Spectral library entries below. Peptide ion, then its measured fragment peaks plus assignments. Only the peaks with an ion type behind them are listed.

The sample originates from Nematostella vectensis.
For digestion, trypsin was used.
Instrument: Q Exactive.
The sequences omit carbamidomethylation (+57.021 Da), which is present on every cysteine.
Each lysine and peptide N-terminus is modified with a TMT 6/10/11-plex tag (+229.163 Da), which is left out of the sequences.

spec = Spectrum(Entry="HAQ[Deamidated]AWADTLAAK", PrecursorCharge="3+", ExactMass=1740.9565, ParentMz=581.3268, mz_array=[110.071, 157.133, 159.091, 185.128, 187.071, 187.143, 189.086, 197.128, 199.070, 215.138, 217.081, 230.128, 230.169, 258.123, 270.107, 288.117, 329.159, 339.233, 367.228, 373.149, 376.274, 438.264, 447.311, 500.336, 518.348, 539.311, 567.307, 610.348, 620.331, 631.432, 638.343, 732.478, 796.427, 806.410, 824.422, 829.497, 847.504, 867.463, 877.447, 895.459, 900.531, 918.542, 992.474, 1010.485, 1093.522, 1111.533], intensity_array=[15, 4, 74, 3, 3, 10, 2, 1, 6, 4, 17, 5, 39, 9, 10, 7, 1, 2, 13, 4, 45, 11, 74, 2, 100, 5, 46, 6, 3, 18, 95, 6, 33, 3, 49, 3, 7, 1, 1, 45, 1, 2, 3, 32, 22, 13], label=["imm. H", "internal LA-28", "imm. W", "internal LA", "internal AD", "internal TL-28", "internal DT-28", "internal TL-18", "internal DT-18", "internal TL", "internal DT", "internal AW-28", "cleaved tag", "internal AW", "internal ADT-18", "internal ADT", "internal AWA", "a1", "b1", "internal WAD", "y1", "b2", "y2", "y3-18", "y3", "a3", "b3", "a4", "b4-18", "y4", "b4", "y5", "a5", "b5-18", "b5", "y6-18", "y6", "a6", "b6-18", "b6", "y7-18", "y7", "b7-18", "b7", "b8-18", "b8"])
How sure: high, 99%

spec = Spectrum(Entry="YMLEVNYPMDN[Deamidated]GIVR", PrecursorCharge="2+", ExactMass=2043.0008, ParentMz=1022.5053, mz_array=[112.087, 136.075, 158.092, 171.112, 175.118, 229.100, 230.169, 257.160, 274.187, 286.139, 344.126, 365.237, 387.271, 393.232, 427.265, 444.291, 459.153, 496.278, 516.174, 524.273, 559.318, 581.761, 609.362, 629.257, 637.356, 674.344, 738.403, 766.398, 837.474, 865.465, 885.412, 902.436, 951.513, 979.509, 1013.990, 1065.499, 1114.578, 1142.573, 1162.516, 1179.543, 1278.607, 1370.657, 1389.638, 1407.649, 1485.688, 1520.736, 1583.678, 1600.715, 1651.773, 1657.724], intensity_array=[2, 6, 4, 2, 31, 1, 48, 9, 2, 2, 4, 13, 1, 25, 5, 100, 3, 6, 2, 26, 43, 2, 4, 2, 17, 2, 7, 39, 3, 18, 2, 11, 3, 27, 3, 3, 9, 18, 2, 12, 7, 2, 2, 5, 5, 6, 1, 6, 6, 1], label=["imm. R-17", "imm. Y", "y1-17", "internal GI", "y1", "internal PM", "cleaved tag", "y2-17", "y2", "internal N[Deamidated]GI", "internal PMD", "a1", "y3", "b1", "y4-17", "y4", "internal PMDN[Deamidated]", "a2", "internal PMDN[Deamidated]G", "b2", "y5", "y10-17^2", "a3", "internal PMDN[Deamidated]GI", "b3", "y6", "a4", "b4", "a5", "b5", "y8-17", "y8", "a6", "b6", "parent-17^2", "y9", "a7", "b7", "y10-17", "y10", "y11", "b9", "y12-18", "y12", "b10", "y13", "b11-17", "b11", "y14", "b12"])
How sure: high, 99%